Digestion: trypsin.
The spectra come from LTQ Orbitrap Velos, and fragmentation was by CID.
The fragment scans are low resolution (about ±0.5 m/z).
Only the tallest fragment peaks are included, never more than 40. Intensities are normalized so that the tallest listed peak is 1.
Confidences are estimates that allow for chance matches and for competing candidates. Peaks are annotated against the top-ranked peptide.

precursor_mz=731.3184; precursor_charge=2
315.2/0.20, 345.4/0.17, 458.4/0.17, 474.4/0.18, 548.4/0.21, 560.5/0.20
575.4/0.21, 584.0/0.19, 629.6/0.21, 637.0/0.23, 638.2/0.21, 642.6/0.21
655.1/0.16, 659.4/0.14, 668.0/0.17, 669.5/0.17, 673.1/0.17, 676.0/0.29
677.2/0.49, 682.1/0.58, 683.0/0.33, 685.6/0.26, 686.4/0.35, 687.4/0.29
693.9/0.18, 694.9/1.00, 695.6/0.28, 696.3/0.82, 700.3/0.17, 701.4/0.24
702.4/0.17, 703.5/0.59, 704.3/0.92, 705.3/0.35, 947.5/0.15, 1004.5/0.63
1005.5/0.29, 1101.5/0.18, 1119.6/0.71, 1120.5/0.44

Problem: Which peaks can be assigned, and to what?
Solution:
m/z 345.4: y3
m/z 474.4: y4
m/z 575.4: y5
m/z 704.3: y6
m/z 947.5: y7
m/z 1004.5: y8
m/z 1119.6: y9
m/z 560.5: y9²⁺
m/z 682.1: y12²⁺
m/z 458.4: b5
m/z 1101.5: y9-H2O
m/z 315.2: a4
m/z 705.3: y6 13C
m/z 1005.5: y8 13C
m/z 1120.5: y9 13C

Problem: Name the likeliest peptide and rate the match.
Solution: VSGVDGY[Phospho]ETEGIR
ID confidence: very strong, 99%

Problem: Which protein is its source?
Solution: DNA replication licensing factor MCM6 (MCM6, Q14566), residues 270 to 282.

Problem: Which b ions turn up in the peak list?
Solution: b5.

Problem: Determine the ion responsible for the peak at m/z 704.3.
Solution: m/z 704.3 = y6; the last 6 residues (ETEGIR), charge 1+.